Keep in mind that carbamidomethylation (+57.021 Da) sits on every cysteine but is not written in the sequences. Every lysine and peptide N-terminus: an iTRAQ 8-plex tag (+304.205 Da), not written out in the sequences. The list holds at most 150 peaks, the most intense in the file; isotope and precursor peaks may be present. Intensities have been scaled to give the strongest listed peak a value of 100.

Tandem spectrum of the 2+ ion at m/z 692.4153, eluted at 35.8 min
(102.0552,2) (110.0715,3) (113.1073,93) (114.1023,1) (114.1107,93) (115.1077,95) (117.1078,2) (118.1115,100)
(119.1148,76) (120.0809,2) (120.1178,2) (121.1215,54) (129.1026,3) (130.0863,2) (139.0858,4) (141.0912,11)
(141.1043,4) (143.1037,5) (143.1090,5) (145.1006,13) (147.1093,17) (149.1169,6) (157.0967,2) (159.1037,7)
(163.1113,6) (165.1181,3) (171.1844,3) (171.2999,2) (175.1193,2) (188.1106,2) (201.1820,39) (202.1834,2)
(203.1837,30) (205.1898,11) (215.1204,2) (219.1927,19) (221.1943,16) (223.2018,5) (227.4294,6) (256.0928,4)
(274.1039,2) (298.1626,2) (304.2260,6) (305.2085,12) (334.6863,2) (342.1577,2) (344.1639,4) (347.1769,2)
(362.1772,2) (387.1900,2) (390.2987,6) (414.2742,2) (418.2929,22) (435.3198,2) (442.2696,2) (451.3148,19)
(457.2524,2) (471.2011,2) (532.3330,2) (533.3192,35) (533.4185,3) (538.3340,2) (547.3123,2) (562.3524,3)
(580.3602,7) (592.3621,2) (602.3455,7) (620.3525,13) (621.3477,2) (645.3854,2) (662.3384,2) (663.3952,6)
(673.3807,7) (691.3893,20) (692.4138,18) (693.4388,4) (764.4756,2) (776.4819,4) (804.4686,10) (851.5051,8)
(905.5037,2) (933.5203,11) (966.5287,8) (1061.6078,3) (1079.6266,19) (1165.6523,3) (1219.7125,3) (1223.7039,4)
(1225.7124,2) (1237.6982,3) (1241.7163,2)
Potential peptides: {"LDSALEK": "highly likely"}
Modified residues: only the fixed ones
Molecular formula: C47[13C]14H106N14[15N]2O19
Theoretical neutral mass: 1382.8231 Da
Precursor error: -5.1 ppm
Share of listed intensity explained: 67%
Peak labels: 451.31 y1, 580.36 y2, 764.48 y4, 851.51 y5, 966.53 y6, 418.29 b1, 533.32 b2, 620.35 b3, 804.47 b5, 933.52 b6, 562.35 y2-H2O, 602.35 b3-H2O, 673.38 b4-H2O, 390.30 a1, 592.36 a3, 692.41 p++, 102.06 imm. E, 305.21 tag ion, 113.11 reporter ion, 114.10 reporter ion, 114.11 reporter ion, 115.11 reporter ion, 117.11 reporter ion, 118.11 reporter ion, 119.11 reporter ion, 120.12 reporter ion, 121.12 reporter ion

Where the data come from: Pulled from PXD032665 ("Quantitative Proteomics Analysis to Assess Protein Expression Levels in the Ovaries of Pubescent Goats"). Derived from Capra hircus. Sample details: strain: Anhui white goat; material: ovary; itraq mix: prepubertal and pubertal ovaries. Enzymatic digestion was performed using trypsin. Tandem mass spectra were obtained on Q Exactive HF.